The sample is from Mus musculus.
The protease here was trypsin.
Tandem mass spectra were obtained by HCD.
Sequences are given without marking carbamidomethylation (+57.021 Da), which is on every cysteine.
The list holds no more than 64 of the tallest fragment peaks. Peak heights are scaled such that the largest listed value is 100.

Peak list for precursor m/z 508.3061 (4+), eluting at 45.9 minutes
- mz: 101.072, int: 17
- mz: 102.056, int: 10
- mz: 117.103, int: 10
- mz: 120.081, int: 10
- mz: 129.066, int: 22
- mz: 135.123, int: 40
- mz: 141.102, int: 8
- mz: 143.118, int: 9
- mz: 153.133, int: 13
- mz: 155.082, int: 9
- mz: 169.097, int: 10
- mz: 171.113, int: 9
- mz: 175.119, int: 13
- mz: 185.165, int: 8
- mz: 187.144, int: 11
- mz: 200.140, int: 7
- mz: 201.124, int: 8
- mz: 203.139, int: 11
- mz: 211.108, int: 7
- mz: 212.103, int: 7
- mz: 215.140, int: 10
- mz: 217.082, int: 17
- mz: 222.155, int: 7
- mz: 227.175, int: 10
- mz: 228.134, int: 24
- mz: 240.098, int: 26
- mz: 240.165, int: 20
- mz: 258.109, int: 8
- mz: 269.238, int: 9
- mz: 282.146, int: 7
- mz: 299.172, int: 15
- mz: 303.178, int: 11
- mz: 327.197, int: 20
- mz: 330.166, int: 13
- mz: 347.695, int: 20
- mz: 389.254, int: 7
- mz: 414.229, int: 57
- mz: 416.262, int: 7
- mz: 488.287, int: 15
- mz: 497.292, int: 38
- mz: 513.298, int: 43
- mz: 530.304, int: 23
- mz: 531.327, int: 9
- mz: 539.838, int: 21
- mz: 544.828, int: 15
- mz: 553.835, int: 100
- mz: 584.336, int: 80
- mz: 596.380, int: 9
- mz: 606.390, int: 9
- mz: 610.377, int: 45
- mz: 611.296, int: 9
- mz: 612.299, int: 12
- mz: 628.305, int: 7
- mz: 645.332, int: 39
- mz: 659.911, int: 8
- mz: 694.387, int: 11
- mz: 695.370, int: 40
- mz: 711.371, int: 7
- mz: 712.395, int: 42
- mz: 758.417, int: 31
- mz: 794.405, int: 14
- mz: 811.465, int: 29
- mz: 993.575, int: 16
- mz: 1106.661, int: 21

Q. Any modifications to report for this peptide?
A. Yes, the peptide carries a heavy SILAC label on K1, a heavy SILAC label on K2 and a heavy SILAC label on K20.

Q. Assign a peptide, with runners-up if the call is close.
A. K[Label:13C(6)]K[Label:13C(6)]PAGPSVSELIVQAVSSSK[Label:13C(6)] - 99%

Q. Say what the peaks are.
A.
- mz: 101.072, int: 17 [Imm-Q]
- mz: 102.056, int: 10 [Imm-E]
- mz: 117.103, int: 10 [n/a]
- mz: 120.081, int: 10 [n/a]
- mz: 129.066, int: 22 [internal-AG]
- mz: 135.123, int: 40 [b2 2+]
- mz: 141.102, int: 8 [internal-PA-CO]
- mz: 143.118, int: 9 [internal-AV-CO]
- mz: 153.133, int: 13 [y1]
- mz: 155.082, int: 9 [internal-GP]
- mz: 169.097, int: 10 [internal-PA]
- mz: 171.113, int: 9 [internal-AV]
- mz: 175.119, int: 13 [n/a]
- mz: 185.165, int: 8 [n/a]
- mz: 187.144, int: 11 [n/a]
- mz: 200.140, int: 7 [internal-VQ-CO]
- mz: 201.124, int: 8 [n/a]
- mz: 203.139, int: 11 [n/a]
- mz: 211.108, int: 7 [n/a]
- mz: 212.103, int: 7 [n/a]
- mz: 215.140, int: 10 [n/a]
- mz: 217.082, int: 17 [internal-SE]
- mz: 222.155, int: 7 [y2-H2O]
- mz: 227.175, int: 10 [internal-LI]
- mz: 228.134, int: 24 [internal-VQ]
- mz: 240.098, int: 26 [n/a]
- mz: 240.165, int: 20 [y2]
- mz: 258.109, int: 8 [n/a]
- mz: 269.238, int: 9 [b2]
- mz: 282.146, int: 7 [n/a]
- mz: 299.172, int: 15 [internal-VQA]
- mz: 303.178, int: 11 [n/a]
- mz: 327.197, int: 20 [y3]
- mz: 330.166, int: 13 [internal-SEL]
- mz: 347.695, int: 20 [y7-H2O 2+]
- mz: 389.254, int: 7 [b8 2+]
- mz: 414.229, int: 57 [y4]
- mz: 416.262, int: 7 [n/a]
- mz: 488.287, int: 15 [b10-H2O 2+]
- mz: 497.292, int: 38 [b10 2+]
- mz: 513.298, int: 43 [y5]
- mz: 530.304, int: 23 [n/a]
- mz: 531.327, int: 9 [n/a]
- mz: 539.838, int: 21 [n/a]
- mz: 544.828, int: 15 [b11-H2O 2+]
- mz: 553.835, int: 100 [b11 2+]
- mz: 584.336, int: 80 [y6]
- mz: 596.380, int: 9 [n/a]
- mz: 606.390, int: 9 [n/a]
- mz: 610.377, int: 45 [b12 2+]
- mz: 611.296, int: 9 [n/a]
- mz: 612.299, int: 12 [n/a]
- mz: 628.305, int: 7 [n/a]
- mz: 645.332, int: 39 [n/a]
- mz: 659.911, int: 8 [b13 2+]
- mz: 694.387, int: 11 [y7-H2O]
- mz: 695.370, int: 40 [y7-NH3]
- mz: 711.371, int: 7 [n/a]
- mz: 712.395, int: 42 [y7]
- mz: 758.417, int: 31 [n/a]
- mz: 794.405, int: 14 [n/a]
- mz: 811.465, int: 29 [y8]
- mz: 993.575, int: 16 [b10]
- mz: 1106.661, int: 21 [b11]